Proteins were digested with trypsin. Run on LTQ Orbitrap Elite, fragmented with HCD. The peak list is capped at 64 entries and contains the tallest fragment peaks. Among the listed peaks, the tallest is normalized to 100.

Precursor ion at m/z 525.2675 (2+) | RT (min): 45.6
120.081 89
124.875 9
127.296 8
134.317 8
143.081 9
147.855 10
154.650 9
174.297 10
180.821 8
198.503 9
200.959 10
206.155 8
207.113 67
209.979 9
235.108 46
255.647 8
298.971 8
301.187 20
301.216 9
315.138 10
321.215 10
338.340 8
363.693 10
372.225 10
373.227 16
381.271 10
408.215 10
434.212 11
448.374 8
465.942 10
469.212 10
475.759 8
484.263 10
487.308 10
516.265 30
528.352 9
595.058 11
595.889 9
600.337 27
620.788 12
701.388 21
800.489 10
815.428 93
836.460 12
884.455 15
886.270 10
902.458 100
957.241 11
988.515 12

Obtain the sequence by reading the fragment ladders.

Precursor (2+) at m/z 525.2675: neutral mass 1048.520 Da.

y-ion series, C-terminus onward, starting at 19.018 (water plus a proton):
y(n) 301.187: +282.169 = unidentified residues
y(n) 372.225: +71.038 = A
y(n) 600.337: +228.112 = a gap that may be D + L/I, or E + V, or M + P (this step gives no order)
y(n) 701.388: +101.051 = T
y(n) 815.428: +114.040 = N
y(n) 902.458: +87.030 = S
Subtract the last y ion from the whole peptide (MH+): 147.07 = F

Partial sequence: FSNT<228.112>A<282.169>.

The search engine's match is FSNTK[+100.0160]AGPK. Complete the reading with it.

The gap of 228.112 is K[+100.0160], calculated 228.111.
The gap of 282.169 is GPK, calculated 282.169.
Total: 1048.519 Da calculated, 1048.520 Da from the precursor.

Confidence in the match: 98%
Assignments: 120.081 [immonium F], 207.113 [a2], 235.108 [b2], 301.187 [y3], 372.225 [y4], 408.215 [y7++], 516.265 [precursor-H2O++], 600.337 [y5], 701.388 [y6], 815.428 [y7], 884.455 [y8-H2O], 902.458 [y8]